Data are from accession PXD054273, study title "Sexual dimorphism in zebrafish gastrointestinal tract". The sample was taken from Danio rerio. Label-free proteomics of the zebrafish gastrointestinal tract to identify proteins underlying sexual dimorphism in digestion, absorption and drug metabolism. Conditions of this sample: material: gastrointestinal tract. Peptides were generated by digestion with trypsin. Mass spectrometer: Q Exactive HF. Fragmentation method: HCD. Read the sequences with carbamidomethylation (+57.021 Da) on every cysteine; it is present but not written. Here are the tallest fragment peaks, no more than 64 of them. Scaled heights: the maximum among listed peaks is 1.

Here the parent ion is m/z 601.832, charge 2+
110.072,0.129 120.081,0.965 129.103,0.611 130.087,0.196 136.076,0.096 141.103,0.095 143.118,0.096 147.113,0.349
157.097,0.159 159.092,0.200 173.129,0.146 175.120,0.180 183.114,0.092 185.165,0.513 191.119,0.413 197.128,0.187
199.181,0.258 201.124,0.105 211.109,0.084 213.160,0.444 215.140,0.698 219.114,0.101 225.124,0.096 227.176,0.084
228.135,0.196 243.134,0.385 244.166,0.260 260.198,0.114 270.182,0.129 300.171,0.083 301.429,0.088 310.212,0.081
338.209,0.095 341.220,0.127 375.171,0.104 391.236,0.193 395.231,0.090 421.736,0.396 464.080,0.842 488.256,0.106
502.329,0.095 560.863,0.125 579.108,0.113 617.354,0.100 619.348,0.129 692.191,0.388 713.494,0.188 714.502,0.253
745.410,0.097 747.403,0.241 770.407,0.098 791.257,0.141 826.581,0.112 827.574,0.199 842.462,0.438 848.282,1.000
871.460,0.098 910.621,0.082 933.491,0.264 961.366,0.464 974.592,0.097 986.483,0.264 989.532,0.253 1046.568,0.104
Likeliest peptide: GVLWQEVFPK 99%
PTMs: none | Matched intensity: 25% | Cleavages seen: 7 of 9 | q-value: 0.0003 | Species: Danio rerio | Neutral mass: 1201.649 Da
Ions assigned: 120.081: immonium F; 129.103: a2+; 130.087: y1-NH3+; 147.113: y1+; 157.097: b2+; 159.092: immonium W; 244.166: y2+; 270.182: b3+; 391.236: y3+; 619.348: y5+; 747.403: y6+; 933.491: y7+; 1046.568: y8+
Probably mixed in: LNM[+15.9949]ILVQILK, 2+, precursor 600.87. Ions: 228.135: b2+; 260.198: y2+; 375.171: b3+; 488.256: b4+; 713.494: y6+; 826.581: y7+